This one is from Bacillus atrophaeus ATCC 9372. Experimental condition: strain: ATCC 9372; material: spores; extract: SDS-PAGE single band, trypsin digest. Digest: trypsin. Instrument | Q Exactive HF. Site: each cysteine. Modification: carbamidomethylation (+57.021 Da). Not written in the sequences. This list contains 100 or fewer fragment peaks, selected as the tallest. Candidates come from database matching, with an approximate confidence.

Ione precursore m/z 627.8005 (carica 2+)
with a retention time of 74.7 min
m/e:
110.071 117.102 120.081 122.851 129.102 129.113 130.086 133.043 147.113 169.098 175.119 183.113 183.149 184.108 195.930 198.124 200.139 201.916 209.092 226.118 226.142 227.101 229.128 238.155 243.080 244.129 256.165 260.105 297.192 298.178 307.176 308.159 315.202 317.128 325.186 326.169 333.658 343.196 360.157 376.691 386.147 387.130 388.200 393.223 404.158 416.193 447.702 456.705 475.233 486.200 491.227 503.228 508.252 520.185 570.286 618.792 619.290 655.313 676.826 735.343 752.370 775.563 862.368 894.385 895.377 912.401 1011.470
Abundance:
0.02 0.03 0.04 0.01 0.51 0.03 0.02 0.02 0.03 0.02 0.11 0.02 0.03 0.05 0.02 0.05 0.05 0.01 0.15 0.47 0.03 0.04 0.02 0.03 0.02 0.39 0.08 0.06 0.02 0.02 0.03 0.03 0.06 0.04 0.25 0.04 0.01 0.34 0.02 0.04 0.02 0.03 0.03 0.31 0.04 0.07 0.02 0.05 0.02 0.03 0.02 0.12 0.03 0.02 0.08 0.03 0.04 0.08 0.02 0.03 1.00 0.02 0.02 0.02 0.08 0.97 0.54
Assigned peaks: y1 +R (175.119); y3 +FA (393.223); y4 +D (508.252); y5 +F (655.313); y6 +P (752.370); y6²⁺ (376.691); y7 +C (912.401); y7²⁺ (456.705); y8 +V (1011.470); y9²⁺ +K (570.286); b2 +DK (244.129); b3 +V (343.196); b4 +C (503.228); b7 +PFD (862.368); y2-NH3 (229.128); y4-NH3 (491.227); y6-NH3 (735.343); y7-H2O (894.385); y7-NH3 (895.377); y7-H2O²⁺ (447.702); b2-H2O (226.118); b2-NH3 (227.101); b3-H2O (325.186); b3-NH3 (326.169); b4-NH3 (486.200); a3 (315.202); a4 (475.233); precursor-H2O²⁺ (618.792); precursor-NH3²⁺ (619.290); int(VC) (260.105); int(PFD) (360.157); int(KVC) (388.200); int(CPFD) (520.185); imm. F (120.081); imm. R (129.113); imm. C(cam) (133.043)
Possible identities: {"DKVCPFDFAR": "very high, 99%"}
Modified residues: only the fixed ones
Molecular formula: C56H83N15O16S
Precursor mass error: +0.1 ppm
Cleavages seen: 8 of 9
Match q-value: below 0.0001
From protein: Hydrolase (BATR1942_03085, A0ABN3Z6U3)
Residues: 220-229
Protein's organism: Bacillus atrophaeus
Observed mass: 1253.586 Da
Residues the ladder does not order: F8-A9